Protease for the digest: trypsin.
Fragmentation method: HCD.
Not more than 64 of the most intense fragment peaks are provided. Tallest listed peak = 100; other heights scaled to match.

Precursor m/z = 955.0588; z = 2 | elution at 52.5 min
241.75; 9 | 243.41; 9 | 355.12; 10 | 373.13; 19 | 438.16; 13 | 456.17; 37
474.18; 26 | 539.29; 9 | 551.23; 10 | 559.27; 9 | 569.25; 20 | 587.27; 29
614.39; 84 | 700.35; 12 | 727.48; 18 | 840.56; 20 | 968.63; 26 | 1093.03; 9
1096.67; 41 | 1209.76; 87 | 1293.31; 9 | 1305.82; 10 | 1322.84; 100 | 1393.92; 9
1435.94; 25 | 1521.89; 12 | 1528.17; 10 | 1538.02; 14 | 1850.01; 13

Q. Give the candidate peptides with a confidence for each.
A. EENTIILQQLLPLRTK (prob. 99%)

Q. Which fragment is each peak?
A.
| m/z | ion |
|---|---|
| 614.39 | y_5 |
| 727.48 | y_6 |
| 840.56 | y_7 |
| 968.63 | y_8 |
| 1096.67 | y_9 |
| 1209.76 | y_10 |
| 1322.84 | y_11 |
| 1435.94 | y_12 |
| 373.13 | b_3 |
| 474.18 | b_4 |
| 587.27 | b_5 |
| 700.35 | b_6 |
| 1305.82 | y_11-NH3 |
| 355.12 | b_3-H2O |
| 456.17 | b_4-H2O |
| 569.25 | b_5-H2O |